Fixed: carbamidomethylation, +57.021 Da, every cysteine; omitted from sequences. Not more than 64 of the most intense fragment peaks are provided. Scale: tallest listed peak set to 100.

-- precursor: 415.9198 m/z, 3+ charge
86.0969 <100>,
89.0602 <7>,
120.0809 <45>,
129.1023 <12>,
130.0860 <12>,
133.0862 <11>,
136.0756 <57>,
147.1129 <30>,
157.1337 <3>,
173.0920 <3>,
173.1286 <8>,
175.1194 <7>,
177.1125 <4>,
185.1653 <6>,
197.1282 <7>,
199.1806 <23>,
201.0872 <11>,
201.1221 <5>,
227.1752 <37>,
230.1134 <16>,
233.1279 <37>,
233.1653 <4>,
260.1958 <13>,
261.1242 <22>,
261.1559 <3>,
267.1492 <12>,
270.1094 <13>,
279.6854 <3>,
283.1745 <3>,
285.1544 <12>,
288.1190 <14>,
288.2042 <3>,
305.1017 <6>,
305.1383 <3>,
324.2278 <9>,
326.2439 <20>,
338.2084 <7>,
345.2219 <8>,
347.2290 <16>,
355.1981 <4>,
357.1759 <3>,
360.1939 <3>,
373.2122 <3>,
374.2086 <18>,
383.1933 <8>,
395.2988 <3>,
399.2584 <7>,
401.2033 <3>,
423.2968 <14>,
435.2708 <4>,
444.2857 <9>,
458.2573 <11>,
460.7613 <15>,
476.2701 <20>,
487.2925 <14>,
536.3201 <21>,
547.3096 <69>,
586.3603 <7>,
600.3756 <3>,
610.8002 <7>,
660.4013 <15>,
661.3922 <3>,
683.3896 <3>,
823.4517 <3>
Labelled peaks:
imm L/I: 86.0969
y5: 547.3096
imm Y: 136.0756
int. PY-CO: 233.1279
b2: 227.1752
y1: 147.1129
a2: 199.1806
int. PY: 261.1242
b3: 326.2439
y4: 476.2701
int. PYL: 374.2086
y3: 347.2290
y8²⁺: 460.7613
int. AES: 288.1190
b4: 423.2968
y2: 260.1958
int. AES-H2O: 270.1094
y1-H2O: 129.1023
y1-NH3: 130.0860
y4-H2O: 458.2573
int. AE: 201.0872
int. SI-CO: 173.1286
b5: 586.3603
int. VP: 197.1282
int. SI: 201.1221
int. VPY: 360.1939
y7: 823.4517
a4: 395.2988
int. AE-CO: 173.0920
int. LAES: 401.2033
Ranked matches:
1. LLVPYLAESIK, 99%
Molecular formula: C60H100N12O16; Precursor mass error: -0.4 ppm; Intensity explained: 69%; Bonds covered: 9 of 10; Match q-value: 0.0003; Protein match: 3-hydroxyacyl-CoA dehydrogenase (PSYICH_LOCUS1880, A0A9P0CG67); Protein positions: 216-226; Measured neutral mass: 1244.738 Da

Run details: Sample from Psylliodes chrysocephalus. Experimental condition: material: whole body, adult females (pool of 4). Protein cleavage by trypsin. Spectra were acquired by HCD fragmentation; the instrument was Q Exactive.